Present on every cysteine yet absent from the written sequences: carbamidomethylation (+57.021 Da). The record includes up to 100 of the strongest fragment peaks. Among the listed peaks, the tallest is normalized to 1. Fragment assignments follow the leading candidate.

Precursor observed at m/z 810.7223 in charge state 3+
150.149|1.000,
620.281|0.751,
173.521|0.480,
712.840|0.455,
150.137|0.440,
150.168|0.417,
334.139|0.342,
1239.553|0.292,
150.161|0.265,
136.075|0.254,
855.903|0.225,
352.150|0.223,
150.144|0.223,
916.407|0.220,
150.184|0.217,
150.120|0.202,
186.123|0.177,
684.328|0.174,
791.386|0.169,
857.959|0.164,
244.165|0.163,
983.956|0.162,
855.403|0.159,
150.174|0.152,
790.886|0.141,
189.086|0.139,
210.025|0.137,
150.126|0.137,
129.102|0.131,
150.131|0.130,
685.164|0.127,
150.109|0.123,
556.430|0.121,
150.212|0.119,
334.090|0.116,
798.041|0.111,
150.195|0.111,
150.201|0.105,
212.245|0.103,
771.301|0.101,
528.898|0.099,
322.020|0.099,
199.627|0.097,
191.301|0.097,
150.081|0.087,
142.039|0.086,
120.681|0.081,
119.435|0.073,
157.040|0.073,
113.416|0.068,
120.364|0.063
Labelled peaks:
mz,ion
620.281,y11++
712.840,y13++
334.139,b3-H2O
1239.553,y11
136.075,immonium Y
855.903,y16++ iso1
352.150,b3
916.407,y8
684.328,y12++
791.386,y15++ iso1
244.165,y2
855.403,y16++
790.886,y15++
189.086,b2
129.102,y1-H2O
Sequences that fit: {"STYLQQEGVGKPPEPAEDMEPK": 0.90}
Modifications: none
Precursor mass error: +1.2 ppm
Intensity explained: 38%
Backbone bonds with an ion: 9 of 21
From protein: Trans-golgi network protein 2 (TGOLN2, A0A3Q2KP35)
Neutral mass: 2429.145 Da
Order taken from the database: S1-T2, L4-Q6, G8-V9, P12-E14, P15-E20, P21-K22

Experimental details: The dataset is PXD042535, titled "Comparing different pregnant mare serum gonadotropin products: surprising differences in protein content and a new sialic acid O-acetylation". Material from Equus caballus was analysed. Conditions of this sample: material: pregnant mare serum gonadotropin product; product: company C. Proteolytic enzyme: trypsin. Mass spectrometer: Q Exactive.